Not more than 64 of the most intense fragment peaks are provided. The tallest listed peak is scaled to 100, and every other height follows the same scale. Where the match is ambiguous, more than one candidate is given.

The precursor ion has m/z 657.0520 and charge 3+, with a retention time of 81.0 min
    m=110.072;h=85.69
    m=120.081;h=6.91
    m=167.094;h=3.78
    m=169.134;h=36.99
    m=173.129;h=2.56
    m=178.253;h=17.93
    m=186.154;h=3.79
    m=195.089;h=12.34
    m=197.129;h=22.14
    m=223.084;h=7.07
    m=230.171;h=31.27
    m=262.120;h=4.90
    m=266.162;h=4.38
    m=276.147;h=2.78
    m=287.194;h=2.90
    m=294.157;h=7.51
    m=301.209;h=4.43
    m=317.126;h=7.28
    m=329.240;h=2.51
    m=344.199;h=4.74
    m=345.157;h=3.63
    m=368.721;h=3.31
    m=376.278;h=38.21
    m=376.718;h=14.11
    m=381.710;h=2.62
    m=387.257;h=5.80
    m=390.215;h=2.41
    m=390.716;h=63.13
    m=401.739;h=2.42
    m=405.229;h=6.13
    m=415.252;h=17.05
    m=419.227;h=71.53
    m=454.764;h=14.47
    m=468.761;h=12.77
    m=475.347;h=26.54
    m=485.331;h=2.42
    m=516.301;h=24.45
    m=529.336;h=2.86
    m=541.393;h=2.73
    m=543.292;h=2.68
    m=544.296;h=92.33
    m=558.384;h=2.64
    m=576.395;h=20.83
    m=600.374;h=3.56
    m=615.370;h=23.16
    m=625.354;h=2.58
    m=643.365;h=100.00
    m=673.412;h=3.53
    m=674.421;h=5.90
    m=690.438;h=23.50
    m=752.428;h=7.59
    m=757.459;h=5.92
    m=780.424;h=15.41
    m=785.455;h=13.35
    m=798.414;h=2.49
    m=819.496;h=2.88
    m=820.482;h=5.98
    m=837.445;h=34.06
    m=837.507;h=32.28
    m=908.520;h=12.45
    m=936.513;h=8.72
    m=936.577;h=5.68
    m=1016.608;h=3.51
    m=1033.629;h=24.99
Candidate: [TMT6plex]-GQEVHGVPVFNTVK[TMT6plex] - 99%
Mods: a TMT 6/10/11-plex tag on the N-terminus and a TMT 6/10/11-plex tag on K14 | Mass error: +7.3 ppm | Share of listed intensity explained: 86% | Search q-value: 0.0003 | From protein: CoA-binding domain protein (Dhaf_3087, B8G049) | Residues: 45-58 | Organism: Desulfitobacterium hafniense | Observed mass: 1968.134 Da | Order taken from the database: none
Fragment ions:
376.278	y1
475.347	y2
576.395	y3
690.438	y4
837.507	y5
936.577	y6
1033.629	y7
287.194	b1
415.252	b2
544.296	b3
643.365	b4
780.424	b5
390.716	b5^2
837.445	b6
419.227	b6^2
936.513	b7
468.761	b7^2
558.384	y3-H2O
673.412	y4-NH3
819.496	y5-H2O
820.482	y5-NH3
1016.608	y7-NH3
625.354	b4-H2O
381.710	b5-H2O^2
387.257	a2
516.301	a3
615.370	a4
752.428	a5
908.520	a7
167.094	int HG-CO
169.134	int VP-CO
195.089	int HG
197.129	int VP
262.120	int FN
294.157	int VHG
344.199	int PVF
110.072	H immonium
120.081	F immonium
230.171	intact tag

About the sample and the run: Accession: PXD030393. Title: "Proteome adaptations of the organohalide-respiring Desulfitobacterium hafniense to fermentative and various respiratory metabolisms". This one is from Desulfitobacterium hafniense DCB-2. Conditions of this sample: strain: DCB-2; material: cells; extract: OFF-Gel peptide fraction; fraction: 09. Digestion protease: trypsin. MS instrument: Orbitrap Fusion Lumos | fragmentation: HCD.